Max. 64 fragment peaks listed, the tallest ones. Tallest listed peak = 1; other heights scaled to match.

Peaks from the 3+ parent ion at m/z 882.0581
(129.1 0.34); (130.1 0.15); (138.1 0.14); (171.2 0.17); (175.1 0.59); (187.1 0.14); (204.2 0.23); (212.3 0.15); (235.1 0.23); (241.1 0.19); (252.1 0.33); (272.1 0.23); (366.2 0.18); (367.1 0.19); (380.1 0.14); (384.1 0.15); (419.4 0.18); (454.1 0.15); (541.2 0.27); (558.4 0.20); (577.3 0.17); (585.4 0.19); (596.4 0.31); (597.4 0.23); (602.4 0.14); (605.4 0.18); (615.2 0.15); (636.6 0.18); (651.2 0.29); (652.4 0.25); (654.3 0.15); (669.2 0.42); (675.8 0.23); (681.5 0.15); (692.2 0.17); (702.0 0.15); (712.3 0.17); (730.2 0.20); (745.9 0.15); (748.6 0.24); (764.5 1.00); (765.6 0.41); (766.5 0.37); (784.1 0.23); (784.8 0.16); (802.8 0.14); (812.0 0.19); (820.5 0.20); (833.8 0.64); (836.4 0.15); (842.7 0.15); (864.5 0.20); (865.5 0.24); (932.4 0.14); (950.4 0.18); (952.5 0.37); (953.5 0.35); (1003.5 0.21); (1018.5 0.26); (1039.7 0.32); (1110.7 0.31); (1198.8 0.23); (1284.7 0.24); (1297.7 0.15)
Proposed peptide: NHDSSQPTT[Phospho]PSQSSASSTPAPNLPR, probability 55%; else NHDSSQPT[Phospho]TPSQSSASSTPAPNLPR, probability 20%; else NHDSSQPTTPS[Phospho]QSSASSTPAPNLPR, probability 15%
Positional isomers that this scan does not fully resolve.
Precursor neutral mass: 2643.152 Da
Fragment assignments under the best match: y1 175.1 | b2-NH3 235.1 | b2 252.1 | y2 272.1 | b3 367.1 | b4 454.1 | b5 541.2 | y5 596.4 | b6-H2O 651.2 | b6 669.2 | y7 764.5 | y7 isotope 765.6 | y8 865.5 | b9-H3PO4 950.4 | y9 952.5 | y20-H3PO4^2+ 1003.5 | y10 1039.7 | y11 1110.7 | y13 1284.7

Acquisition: Taxonomy: Mus musculus. Analysis was carried out on Orbitrap Fusion Lumos. MS2 resolution: low (0.5 m/z tolerance).